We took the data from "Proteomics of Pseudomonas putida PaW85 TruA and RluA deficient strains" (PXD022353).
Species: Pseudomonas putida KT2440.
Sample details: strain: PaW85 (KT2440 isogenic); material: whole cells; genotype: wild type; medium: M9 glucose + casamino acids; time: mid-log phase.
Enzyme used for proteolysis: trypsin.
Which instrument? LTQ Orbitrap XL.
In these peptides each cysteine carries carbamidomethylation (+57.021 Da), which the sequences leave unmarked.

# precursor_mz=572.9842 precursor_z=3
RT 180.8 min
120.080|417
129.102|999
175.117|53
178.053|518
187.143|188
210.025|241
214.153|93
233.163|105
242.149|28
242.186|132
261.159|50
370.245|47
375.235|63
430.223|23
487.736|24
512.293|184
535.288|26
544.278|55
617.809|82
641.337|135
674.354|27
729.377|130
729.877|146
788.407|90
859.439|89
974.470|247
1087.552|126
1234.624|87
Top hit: LKQLFLDAFEHSLR
Match confidence: near certain
PTMs: none
Formula: C80H125N21O21
Precursor mass error: -3.0 ppm
Explained intensity: 56%
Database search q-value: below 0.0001
Species: Pseudomonas putida
Neutral mass: 1715.931 Da
Residues the ladder does not order: S12-L13
Annotated peaks: Imm-F = 120.080; y1 = 175.117; internal-QL-28 = 214.153; b4-18(2+) = 233.163; internal-QL = 242.149; b2 = 242.186; internal-LF = 261.159; b3 = 370.245; y3 = 375.235; y7(2+) = 430.223; y8(2+) = 487.736; y4 = 512.293; y13(3+) = 535.288; y9(2+) = 544.278; y10(2+) = 617.809; y5 = 641.337; y11(2+) = 674.354; y12-18(2+) = 729.377; y12-17(2+) = 729.877; y6 = 788.407; y7 = 859.439; y8 = 974.470; y9 = 1087.552; y10 = 1234.624